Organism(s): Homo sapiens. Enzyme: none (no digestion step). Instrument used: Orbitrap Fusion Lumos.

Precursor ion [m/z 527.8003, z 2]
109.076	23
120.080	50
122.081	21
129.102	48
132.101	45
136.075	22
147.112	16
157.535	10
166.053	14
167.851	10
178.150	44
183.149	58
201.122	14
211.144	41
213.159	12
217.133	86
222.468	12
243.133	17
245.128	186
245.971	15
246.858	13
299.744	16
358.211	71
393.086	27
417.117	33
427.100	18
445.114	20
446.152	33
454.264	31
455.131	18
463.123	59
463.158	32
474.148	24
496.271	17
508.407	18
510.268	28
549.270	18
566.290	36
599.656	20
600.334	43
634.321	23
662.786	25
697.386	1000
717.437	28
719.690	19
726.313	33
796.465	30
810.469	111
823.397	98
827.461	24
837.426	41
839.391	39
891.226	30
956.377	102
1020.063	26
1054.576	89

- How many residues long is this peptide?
  Residue count: 9.

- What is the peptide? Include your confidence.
  FPIPPENKL
Confidence in the match: 0.98

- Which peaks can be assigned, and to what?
  y_6 = 697.386 | b_2 = 245.128 | y_7 = 810.469 | a_2 = 217.133 | b_3 = 358.211 | int PI-CO = 183.149 | immonium F = 120.080 | y_1 = 132.101 | y_5 = 600.334 | int PI = 211.144 | int PPENK = 566.290 | y_8^2 = 454.264

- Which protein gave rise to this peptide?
  F-box only protein 38 (FBXO38, Q6PIJ6), residues 175 to 183.

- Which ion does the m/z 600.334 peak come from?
  The peak at m/z 600.334 is assigned to y_5, which represents the last 5 residues (PENKL), charge 1+.